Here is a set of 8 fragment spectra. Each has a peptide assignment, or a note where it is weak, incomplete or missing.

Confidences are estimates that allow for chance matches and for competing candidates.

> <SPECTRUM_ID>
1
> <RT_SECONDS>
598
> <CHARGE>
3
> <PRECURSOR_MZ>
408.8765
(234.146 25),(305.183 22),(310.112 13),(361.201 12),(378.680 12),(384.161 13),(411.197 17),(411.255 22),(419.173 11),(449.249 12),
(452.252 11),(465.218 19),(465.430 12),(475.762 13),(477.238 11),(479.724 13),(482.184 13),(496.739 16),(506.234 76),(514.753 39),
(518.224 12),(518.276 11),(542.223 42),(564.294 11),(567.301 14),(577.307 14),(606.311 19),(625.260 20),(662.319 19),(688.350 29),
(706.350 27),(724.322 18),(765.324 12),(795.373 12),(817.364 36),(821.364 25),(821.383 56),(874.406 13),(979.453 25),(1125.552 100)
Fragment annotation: y2 234.146, y3 305.183, y8++ 465.218, y4 477.238, y9-NH3++ 506.234, y9++ 514.753, y10 1125.552
Putative IDs:
- VPVHDVTD[Carbamidomethyl]ASK (less likely)
- VPVH[Carbamidomethyl]DVTDASK (less likely)
Same sequence; the site is what is uncertain.

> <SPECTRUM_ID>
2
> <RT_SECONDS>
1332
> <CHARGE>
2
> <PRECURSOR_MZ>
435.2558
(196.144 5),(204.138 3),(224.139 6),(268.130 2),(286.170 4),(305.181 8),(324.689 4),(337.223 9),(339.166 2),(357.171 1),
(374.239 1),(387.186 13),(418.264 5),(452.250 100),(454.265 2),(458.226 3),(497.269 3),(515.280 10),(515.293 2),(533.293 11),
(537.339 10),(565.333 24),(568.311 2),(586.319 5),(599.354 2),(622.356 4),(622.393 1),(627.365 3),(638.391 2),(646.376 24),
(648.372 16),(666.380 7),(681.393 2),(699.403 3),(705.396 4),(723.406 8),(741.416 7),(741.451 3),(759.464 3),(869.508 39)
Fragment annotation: no ion series assigned
Putative IDs: no confident match

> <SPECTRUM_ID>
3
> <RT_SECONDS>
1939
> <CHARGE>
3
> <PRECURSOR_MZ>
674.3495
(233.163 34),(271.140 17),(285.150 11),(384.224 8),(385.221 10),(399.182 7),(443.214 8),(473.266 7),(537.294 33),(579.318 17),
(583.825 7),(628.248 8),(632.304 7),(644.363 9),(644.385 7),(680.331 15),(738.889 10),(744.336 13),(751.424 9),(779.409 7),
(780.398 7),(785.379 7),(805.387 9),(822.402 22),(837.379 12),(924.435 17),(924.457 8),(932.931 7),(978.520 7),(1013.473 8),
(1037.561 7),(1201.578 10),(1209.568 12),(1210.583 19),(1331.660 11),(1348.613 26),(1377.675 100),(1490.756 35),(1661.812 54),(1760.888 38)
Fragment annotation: a2 233.163, VGN internal 271.140, VGNL internal 384.224, y4 579.318, y10-NH3++ 632.304, b6 644.385, y11-H2O++ 680.331, y6-H2O 805.387, y14-H2O++ 822.402, y7 924.435, y9 1209.568, y11 1377.675, y12 1490.756, y14 1661.812, y15 1760.888
Putative IDs:
- LFVGNLPAD[Carbamidomethyl]ITEDEFKR (about even)

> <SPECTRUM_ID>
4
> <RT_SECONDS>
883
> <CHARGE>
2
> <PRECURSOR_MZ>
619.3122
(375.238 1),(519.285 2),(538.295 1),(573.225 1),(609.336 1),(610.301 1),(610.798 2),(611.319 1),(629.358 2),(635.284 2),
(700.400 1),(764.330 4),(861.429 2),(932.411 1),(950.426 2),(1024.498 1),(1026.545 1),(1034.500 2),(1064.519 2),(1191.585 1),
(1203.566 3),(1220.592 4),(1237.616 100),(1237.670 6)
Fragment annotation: y3 375.238, precursor-H2O++ 610.301, precursor-NH3++ 610.798, b4 635.284, b5 764.330, y7 861.429, b7-H2O 932.411, b7 950.426, y8 1024.498
Putative IDs:
- [Carbamidomethyl]-RYEEEVSLR (less likely)

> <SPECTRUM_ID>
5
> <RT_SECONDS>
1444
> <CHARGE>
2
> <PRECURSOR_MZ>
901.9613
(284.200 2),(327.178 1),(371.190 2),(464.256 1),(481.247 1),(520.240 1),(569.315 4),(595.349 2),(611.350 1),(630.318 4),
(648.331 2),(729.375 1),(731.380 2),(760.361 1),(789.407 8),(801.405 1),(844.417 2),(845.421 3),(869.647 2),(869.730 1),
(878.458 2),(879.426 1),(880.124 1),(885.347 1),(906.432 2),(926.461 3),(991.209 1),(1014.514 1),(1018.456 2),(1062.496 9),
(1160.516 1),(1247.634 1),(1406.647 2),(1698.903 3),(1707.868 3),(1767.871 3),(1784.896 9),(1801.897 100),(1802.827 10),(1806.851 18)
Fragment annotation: b3 284.200, y4 569.315, b6-NH3 595.349, y13++ 760.361, y6 789.407, y15++ 845.421, b10 1014.514, y9 1062.496, y12 1406.647
Putative IDs:
- LGLLSQESADGYSH[Carbamidomethyl]LR (less likely)

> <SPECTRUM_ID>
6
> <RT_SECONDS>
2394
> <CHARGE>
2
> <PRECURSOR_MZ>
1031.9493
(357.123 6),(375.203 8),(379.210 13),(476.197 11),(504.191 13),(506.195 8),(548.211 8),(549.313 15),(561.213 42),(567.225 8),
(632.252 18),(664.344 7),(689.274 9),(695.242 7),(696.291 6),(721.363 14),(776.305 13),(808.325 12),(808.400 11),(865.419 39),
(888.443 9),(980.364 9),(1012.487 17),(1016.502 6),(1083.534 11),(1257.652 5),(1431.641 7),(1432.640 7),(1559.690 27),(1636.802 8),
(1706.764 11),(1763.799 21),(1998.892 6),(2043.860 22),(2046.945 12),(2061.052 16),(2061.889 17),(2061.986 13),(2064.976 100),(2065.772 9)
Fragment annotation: b4 357.123, GLGF internal 375.203, y3 379.210, a5 476.197, b5 504.191, y5 549.313, b6 561.213, b7 632.252, y6 664.344, b8 689.274, y7 721.363, b9 776.305, y8 808.400, y9 865.419, b11 980.364, y10 1012.487, y11 1083.534, y15 1431.641, y15 iso1 1432.640, y17 1559.690, y18 1706.764, y19 1763.799
Putative IDs:
- C[Pyro-carbamidomethyl]GVGFGAGSGM[Oxidation]AFGSGDGLGFR (more likely than not)

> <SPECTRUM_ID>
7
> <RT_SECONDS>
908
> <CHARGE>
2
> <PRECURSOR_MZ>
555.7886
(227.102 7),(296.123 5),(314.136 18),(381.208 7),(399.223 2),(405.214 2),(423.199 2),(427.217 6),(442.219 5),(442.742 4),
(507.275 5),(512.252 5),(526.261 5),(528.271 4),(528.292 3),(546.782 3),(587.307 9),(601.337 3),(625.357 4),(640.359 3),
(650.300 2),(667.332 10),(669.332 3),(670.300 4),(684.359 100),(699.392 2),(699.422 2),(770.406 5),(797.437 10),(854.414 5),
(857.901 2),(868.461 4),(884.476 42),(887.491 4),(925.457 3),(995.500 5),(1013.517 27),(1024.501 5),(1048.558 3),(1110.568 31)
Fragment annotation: b2 227.102, b3-H2O 296.123, b3 314.136, y6++ 399.223, b4 427.217, y3-NH3 442.219, y7++ 442.742, precursor-H2O++ 546.782, y4 587.307, y5-NH3 667.332, y5 684.359, y6 797.437, y7 884.476, y8-H2O 995.500, y8 1013.517, precursor 1110.568
Putative IDs:
- PESLPQHFR (almost certain)
PTMs: none | Calculated monoisotopic mass: 1109.5618 Da | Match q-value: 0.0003

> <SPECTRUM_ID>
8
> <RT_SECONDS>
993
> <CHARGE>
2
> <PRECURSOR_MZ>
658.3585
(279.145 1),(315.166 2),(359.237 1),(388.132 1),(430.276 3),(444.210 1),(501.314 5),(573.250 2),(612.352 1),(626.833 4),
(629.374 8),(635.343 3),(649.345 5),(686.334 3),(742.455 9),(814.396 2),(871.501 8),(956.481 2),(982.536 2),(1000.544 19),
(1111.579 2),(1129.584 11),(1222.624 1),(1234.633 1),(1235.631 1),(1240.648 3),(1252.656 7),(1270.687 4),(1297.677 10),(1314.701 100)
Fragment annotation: y3 359.237, y4 430.276, y5 501.314, y7-NH3 612.352, y7 629.374, precursor-NH3++ 649.345, b6 686.334, b8 814.396, b10 956.481, precursor 1314.701
Putative IDs:
- LEASREAGAAALR with an M+1 precursor (more likely than not)

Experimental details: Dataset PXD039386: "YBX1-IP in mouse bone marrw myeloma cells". Sample source (organism): Mus musculus. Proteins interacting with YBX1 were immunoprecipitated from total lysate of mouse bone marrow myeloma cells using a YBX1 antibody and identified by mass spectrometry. Cell lysis, YBX1 immunoprecipitation, SDS-PAGE, in-gel reduction (DTT), alkylation (iodoacetamide) and trypsin digestion, peptide extraction with acetonitrile/formic acid; LC-MS/MS on Q Exactive HF. The sample: material: bone marrow myeloma cells; treatment: immunoprecipitation with anti-YBX1 antibody; extract: YBX1 immunoprecipitate, in-gel trypsin digest. Proteins were subjected to digestion with trypsin. Mass spectrometer Q Exactive HF, fragmentation CID.